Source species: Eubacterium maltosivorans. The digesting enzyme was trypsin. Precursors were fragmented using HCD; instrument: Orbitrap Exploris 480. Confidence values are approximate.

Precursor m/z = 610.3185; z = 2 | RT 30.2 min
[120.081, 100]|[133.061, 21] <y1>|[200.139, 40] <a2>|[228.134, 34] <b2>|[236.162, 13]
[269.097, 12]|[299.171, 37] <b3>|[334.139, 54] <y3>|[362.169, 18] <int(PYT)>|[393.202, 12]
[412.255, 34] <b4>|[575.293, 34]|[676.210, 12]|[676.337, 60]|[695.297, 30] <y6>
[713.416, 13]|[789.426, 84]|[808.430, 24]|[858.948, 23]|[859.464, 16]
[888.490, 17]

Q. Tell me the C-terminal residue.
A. The residue is asparagine (N).

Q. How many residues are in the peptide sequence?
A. The peptide has 11 residues.

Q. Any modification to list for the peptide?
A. None.

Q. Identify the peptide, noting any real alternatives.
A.
1. NIALLPYTSNN (almost certain, 99%)
Probably co-isolated: ADFVLTGNWAK/2 at m/z 611.32, with y5 575.293, y6 676.337, y7 789.426, y8 888.490